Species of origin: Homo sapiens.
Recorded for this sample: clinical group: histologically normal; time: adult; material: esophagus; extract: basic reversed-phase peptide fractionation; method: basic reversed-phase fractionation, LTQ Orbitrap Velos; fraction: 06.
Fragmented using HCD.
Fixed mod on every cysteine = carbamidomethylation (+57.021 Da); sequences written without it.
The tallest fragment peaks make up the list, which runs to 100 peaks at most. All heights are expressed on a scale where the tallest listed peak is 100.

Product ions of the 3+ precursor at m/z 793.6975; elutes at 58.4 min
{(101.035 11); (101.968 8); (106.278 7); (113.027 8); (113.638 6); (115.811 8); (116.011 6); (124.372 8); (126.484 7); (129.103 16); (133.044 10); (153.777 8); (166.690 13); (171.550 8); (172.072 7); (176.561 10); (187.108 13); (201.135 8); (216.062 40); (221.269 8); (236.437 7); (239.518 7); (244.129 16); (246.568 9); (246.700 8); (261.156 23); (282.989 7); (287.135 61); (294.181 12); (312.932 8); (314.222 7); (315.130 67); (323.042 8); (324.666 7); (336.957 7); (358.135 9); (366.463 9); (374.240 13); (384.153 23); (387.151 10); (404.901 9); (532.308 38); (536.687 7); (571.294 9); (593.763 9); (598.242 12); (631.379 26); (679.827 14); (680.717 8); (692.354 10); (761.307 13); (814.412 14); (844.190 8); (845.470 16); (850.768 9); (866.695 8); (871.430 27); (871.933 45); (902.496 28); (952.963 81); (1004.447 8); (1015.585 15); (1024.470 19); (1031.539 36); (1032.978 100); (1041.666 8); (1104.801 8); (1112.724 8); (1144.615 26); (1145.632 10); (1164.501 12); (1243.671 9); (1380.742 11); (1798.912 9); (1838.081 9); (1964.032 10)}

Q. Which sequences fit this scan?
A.
#1 (carb)-GDVCYNCSHVIEGDVVSALNK, almost certain, 99%

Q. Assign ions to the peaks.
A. 261.156 is y2; 374.240 is y3; 532.308 is y5; 631.379 is y6; 845.470 is y8; 902.496 is y9; 1031.539 is y10; 1144.615 is y11; 1380.742 is y13; 814.412 is y15++; 871.430 is y16++; 952.963 is y17++; 1032.978 is y18++; 101.035 is b1; 216.062 is b2; 315.130 is b3; 129.103 is y1-H2O; 244.129 is y2-NH3; 1024.470 is y18-NH3++; 287.135 is a3; 187.108 is VS internal; 133.044 is C(cam) immonium; 871.933 is y16++ M+1

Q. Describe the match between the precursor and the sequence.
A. m/z calculated: 793.6950. Resulting error: +3.2 ppm.

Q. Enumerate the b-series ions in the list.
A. b1, b2 and b3.

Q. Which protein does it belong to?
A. LIM and senescent cell antigen-like-containing domain protein 2 (LIMS2, Q7Z4I7), residues 254 to 274.